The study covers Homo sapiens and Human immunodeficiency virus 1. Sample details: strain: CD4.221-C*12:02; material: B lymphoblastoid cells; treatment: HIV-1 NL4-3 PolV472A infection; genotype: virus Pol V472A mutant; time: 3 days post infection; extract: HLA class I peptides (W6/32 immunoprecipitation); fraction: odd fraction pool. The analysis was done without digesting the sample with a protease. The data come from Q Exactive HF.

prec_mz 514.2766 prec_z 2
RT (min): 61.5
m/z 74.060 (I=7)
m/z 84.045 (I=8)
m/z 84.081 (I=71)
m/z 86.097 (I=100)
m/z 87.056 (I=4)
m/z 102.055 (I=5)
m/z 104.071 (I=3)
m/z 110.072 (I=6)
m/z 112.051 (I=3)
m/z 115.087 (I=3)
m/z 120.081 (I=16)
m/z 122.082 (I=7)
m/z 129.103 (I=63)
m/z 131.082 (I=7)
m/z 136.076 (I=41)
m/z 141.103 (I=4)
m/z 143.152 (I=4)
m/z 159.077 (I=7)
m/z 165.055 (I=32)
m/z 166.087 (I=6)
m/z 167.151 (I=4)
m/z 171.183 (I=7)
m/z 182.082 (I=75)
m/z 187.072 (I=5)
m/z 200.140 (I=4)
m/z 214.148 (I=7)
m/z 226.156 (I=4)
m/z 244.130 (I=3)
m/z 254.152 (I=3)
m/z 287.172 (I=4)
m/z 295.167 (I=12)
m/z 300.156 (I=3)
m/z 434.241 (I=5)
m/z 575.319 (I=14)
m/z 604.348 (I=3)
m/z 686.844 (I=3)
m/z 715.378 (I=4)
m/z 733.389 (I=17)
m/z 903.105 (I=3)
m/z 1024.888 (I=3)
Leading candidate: SAKFLGELY (99%)
Molecular formula: C49H74N10O14
Theoretical neutral mass: 1026.5386 Da
Cleavages seen: 6 of 8
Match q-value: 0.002
Protein: Regulator of nonsense transcripts 2 (UPF2, Q9HAU5)
Residues: 871-879
Order not shown by the fragments: S1-A2, L5-G6
Interpreted peaks: y1+ +Y = 182.082, y2+ +L = 295.167, b2+ +SA = 159.077, b3+ +K = 287.172, b4+ +F = 434.241, b6+ +LG = 604.348, b7+ +E = 733.389, b7-H2O+ = 715.378, a2+ = 131.082, internal-GE = 187.072, internal-AK = 200.140, internal-LGE = 300.156, imm E-H2O = 84.045, imm K-NH3 = 84.081, imm L/I = 86.097, imm E = 102.055, imm F = 120.081, imm Y = 136.076